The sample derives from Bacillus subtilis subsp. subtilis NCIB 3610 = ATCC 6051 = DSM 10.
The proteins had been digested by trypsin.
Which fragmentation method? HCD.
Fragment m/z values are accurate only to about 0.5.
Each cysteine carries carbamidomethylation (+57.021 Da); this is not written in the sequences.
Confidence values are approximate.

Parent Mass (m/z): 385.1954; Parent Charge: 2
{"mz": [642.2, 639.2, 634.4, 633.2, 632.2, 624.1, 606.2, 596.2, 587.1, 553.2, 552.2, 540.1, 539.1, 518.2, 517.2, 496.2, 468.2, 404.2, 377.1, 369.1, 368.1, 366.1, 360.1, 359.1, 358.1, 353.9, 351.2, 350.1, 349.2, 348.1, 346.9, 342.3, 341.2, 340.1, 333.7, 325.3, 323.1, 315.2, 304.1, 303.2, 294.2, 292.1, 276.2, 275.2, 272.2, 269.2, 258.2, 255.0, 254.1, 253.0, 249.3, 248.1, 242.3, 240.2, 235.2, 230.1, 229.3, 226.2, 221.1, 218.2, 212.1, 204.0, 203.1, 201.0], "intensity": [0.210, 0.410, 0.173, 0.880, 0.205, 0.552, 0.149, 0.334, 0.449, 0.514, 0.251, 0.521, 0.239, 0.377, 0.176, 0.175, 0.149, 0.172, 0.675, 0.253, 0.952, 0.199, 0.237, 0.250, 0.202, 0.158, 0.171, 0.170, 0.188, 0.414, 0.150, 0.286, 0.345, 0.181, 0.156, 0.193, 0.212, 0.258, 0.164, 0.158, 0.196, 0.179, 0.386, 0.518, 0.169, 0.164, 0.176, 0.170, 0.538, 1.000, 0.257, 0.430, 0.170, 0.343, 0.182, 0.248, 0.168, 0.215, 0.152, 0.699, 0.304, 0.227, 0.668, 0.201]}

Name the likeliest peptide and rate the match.
HDLEGAK
Chance of being right: 95%

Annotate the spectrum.
b(2) 253.0 | y(2) 218.2 | y(3) 275.2 | b(3)-H2O 348.1 | b(5) 552.2 | y(6) 632.2 | b(3) 366.1 | b(2)-H2O 235.2 | y(5) 517.2 | y(4) 404.2

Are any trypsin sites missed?
Zero.